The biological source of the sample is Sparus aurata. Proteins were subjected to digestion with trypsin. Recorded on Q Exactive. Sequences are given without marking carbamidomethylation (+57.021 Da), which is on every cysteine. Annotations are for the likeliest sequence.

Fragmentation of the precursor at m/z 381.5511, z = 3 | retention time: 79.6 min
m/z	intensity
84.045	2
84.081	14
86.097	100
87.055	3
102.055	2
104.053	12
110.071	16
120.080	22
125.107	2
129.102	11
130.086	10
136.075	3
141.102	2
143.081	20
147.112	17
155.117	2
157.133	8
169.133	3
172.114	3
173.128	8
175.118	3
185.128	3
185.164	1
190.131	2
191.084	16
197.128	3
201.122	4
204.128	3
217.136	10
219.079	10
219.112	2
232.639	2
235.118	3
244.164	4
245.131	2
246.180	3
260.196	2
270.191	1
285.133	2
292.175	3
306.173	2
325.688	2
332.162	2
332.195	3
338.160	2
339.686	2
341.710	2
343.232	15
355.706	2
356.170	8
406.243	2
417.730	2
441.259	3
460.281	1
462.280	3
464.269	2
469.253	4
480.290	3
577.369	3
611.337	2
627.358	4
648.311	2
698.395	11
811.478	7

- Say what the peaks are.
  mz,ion
147.112,y1 +K
246.180,y2 +V
343.232,y3 +P
480.290,y4 +H
627.358,y5 +F
698.395,y6 +A
811.478,y7 +L
406.243,y7(2+)
201.122,b2 +LS
332.162,b3 +M
129.102,y1-H2O
130.086,y1-NH3
462.280,y4-H2O
173.128,a2
157.133,internal LA-CO
169.133,internal PV-CO
185.128,internal LA
191.084,internal SM-CO
197.128,internal PV
217.136,internal ML-CO
219.079,internal SM
219.112,internal AF
235.118,internal HP
245.131,internal ML
285.133,internal FH
332.195,internal LAF
356.170,internal AFH
469.253,internal LAFH
84.081,imm K-NH3
86.097,imm L/I
104.053,imm M
110.071,imm H
120.080,imm F

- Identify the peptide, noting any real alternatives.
  1) LSMLAFHPVK | very strong

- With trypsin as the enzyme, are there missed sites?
  Count: 0.

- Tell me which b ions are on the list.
  b2 and b3.